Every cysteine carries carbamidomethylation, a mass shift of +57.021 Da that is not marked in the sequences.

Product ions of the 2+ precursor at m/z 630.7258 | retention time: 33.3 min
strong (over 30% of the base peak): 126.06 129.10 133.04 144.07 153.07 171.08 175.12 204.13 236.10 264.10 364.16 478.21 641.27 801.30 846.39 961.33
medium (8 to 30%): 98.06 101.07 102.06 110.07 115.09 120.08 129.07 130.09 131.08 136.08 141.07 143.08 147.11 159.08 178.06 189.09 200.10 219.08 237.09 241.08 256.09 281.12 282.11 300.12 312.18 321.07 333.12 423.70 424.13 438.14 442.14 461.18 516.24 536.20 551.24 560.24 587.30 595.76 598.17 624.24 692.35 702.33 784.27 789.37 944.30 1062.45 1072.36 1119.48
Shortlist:
  (ac)-EQCCYNCGK | secure, 99%
Molecular formula: C48H73N15O19S3
Calculated monoisotopic mass: 1259.4369 Da
Explained intensity: 48%
Backbone bonds with an ion: 7 of 8
Source protein: CCHC-type zinc finger nucleic acid binding protein (CNBP, P62633)
Species: Homo sapiens
Precursor neutral mass: 1259.437 Da
Ion assignments: 101.07 is Imm-Q; 102.06 is Imm-E; 129.10 is y1-H2O; 130.09 is y1-NH3; 133.04 is Imm-C(cam); 136.08 is Imm-Y; 144.07 is a1; 147.11 is y1; 204.13 is y2; 282.11 is b2-H2O; 300.12 is b2; 321.07 is internal CC; 364.16 is y3; 438.14 is internal CYN; 442.14 is b3-H2O; 461.18 is y4-NH3; 478.21 is y4; 598.17 is internal CCYN; 624.24 is y5-NH3; 641.27 is y5; 784.27 is y6-NH3; 801.30 is y6; 961.33 is y7; 1072.36 is y8-NH3

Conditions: The sample under study is from Homo sapiens. The sample: strain: OVISE; material: cultured cells; genotype: ARID1A mutant with tet-inducible wild-type ARID1A; treatment: vehicle (DMSO); time: 96 h; medium: RPMI 1640 with 10% fetal calf serum. The protease here was trypsin. Fragmentation technique: HCD.